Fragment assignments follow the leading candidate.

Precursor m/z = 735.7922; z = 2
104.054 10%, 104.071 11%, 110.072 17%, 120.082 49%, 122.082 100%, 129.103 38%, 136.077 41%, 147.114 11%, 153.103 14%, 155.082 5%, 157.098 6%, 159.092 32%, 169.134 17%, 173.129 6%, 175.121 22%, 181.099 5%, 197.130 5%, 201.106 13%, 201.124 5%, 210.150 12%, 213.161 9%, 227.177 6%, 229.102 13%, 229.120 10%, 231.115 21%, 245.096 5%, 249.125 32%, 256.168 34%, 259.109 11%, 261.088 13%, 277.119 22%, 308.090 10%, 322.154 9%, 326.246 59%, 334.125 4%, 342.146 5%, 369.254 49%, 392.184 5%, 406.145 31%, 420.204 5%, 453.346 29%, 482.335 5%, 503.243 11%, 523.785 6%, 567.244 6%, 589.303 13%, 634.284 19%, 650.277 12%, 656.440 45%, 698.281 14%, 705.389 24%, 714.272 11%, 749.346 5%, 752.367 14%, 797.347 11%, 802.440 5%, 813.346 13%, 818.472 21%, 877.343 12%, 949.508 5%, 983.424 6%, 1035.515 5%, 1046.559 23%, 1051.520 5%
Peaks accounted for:
175.121	y1 +R
420.204	y3 +NM
567.244	y4 +M[+15.9949]
714.272	y5 +M[+15.9949]
877.343	y6 +Y
277.119	b2 +EF
503.243	y4-64
650.277	y5-64
813.346	y6-64
259.109	b2-18
249.125	a2
104.054	imm. M
120.082	imm. F
136.077	imm. Y
159.092	imm. W
Suggested sequence: EFMWYM[+15.9949]M[+15.9949]NMR
P(correct): 0.45
Could also be: EFM[+15.9949]WYMM[+15.9949]NMR [0.30]; EFMWYM[+15.9949]MNM[+15.9949]R [0.15]; EFM[+15.9949]WYMMNM[+15.9949]R [0.05]

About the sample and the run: The study covers Ixodes scapularis and Oryctolagus cuniculus. The study identifies proteins forming the inner core layer of Ixodes scapularis attachment cement, aiming to find targets whose disruption would prevent tick feeding. Cement was isolated by laser-capture microdissection from cryosections of rabbit skin biopsies at sites where adult female ticks had been attached for 6 h or 24 h, and proteins were identified by LC-MS/MS, with unfed tick mouthparts used for comparison. The sample: extract: urea protein extract, trypsin digest. Peptides were produced with trypsin as the protease. The instrument in this experiment was Q Exactive HF.